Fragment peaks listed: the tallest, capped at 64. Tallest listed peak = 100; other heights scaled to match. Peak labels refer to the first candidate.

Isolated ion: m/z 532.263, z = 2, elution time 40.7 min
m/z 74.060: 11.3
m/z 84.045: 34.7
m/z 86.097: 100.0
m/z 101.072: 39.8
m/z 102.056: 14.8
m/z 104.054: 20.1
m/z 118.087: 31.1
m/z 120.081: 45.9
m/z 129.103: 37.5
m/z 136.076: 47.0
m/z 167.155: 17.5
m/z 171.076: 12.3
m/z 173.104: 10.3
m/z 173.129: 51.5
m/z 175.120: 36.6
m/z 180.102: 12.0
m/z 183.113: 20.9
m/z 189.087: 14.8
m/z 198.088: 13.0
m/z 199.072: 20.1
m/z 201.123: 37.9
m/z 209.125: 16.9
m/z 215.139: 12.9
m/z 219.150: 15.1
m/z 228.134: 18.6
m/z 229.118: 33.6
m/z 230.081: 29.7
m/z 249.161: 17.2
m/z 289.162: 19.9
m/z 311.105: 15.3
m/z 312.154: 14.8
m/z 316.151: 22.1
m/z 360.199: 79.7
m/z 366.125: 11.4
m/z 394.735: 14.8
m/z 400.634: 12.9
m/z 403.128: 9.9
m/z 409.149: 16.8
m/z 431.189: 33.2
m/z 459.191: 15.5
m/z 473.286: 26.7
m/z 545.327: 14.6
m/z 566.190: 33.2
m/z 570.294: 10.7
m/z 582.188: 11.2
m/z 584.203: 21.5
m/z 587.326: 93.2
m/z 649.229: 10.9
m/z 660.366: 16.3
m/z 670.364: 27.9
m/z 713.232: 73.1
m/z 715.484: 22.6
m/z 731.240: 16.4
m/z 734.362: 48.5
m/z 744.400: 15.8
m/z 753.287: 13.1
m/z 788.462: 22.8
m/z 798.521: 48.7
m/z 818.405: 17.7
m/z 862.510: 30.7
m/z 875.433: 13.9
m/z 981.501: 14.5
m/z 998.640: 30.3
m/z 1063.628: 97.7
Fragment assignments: 84.045 is imm(E-H2O); 86.097 is imm(L/I); 102.056 is a1; 104.054 is imm(M); 175.120 is y1; 189.087 is a2; 199.072 is b2-H2O; 289.162 is y2; 312.154 is b3-H2O; 360.199 is y3; 459.191 is b4-H2O; 473.286 is y4; 570.294 is y5-NH3; 587.326 is y5; 670.364 is y6-CH4SO; 734.362 is y6
Ranked matches:
1) ESLM[Oxidation]NIANR | confident
Mods: oxidation on M4 | Elemental formula: C42H74N14O16S | Intensity explained: 33% | Bonds covered: 6 of 8 | Protein match: Dual serine/threonine and tyrosine protein kinase (DSTYK, Q6XUX3) | Residues: 403-411 | Species: Homo sapiens | Neutral mass: 1062.511 Da | Order not shown by the fragments: E1-L3

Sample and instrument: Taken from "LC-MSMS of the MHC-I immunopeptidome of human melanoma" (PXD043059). The origin of the sample is Homo sapiens. Sample details: extract: MHC class I immunoprecipitated peptides. Measurement was carried out with no protease digestion. Spectra from orbitrap.